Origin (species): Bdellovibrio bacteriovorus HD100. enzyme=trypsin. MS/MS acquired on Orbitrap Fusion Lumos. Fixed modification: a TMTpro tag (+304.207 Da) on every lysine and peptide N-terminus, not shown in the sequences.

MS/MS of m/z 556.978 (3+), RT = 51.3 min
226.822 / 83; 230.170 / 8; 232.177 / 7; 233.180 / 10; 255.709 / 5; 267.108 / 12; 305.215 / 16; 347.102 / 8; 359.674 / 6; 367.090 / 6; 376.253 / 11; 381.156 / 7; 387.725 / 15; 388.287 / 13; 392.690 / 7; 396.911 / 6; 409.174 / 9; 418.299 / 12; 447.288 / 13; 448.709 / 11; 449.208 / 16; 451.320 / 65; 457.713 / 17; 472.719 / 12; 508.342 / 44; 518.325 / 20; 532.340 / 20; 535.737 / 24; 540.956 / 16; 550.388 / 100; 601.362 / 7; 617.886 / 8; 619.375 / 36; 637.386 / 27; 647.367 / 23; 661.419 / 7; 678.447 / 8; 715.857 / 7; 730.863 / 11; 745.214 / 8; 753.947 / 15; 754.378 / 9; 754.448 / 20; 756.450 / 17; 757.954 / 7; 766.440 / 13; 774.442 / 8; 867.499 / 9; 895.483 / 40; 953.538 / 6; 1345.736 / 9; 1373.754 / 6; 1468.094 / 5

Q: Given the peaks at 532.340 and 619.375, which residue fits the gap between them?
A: Gap of 87.035 observed, consistent with residue mass 87.032 for serine (S).

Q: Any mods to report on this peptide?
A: No, none to report.

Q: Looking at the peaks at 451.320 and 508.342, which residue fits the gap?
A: The observed gap, 57.022, agrees with the residue mass of glycine (G), 57.021.

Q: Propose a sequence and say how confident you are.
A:
  INSFEHEGK (confidence 99%)

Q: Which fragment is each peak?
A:
ion	m/z
y1	451.320
y2	508.342
b5	895.483
b3	619.375
y3	637.386
b2	532.340
tag ion	305.215
y4++	387.725
b4	766.440
b1	418.299
y4	774.442
b3-H2O	601.362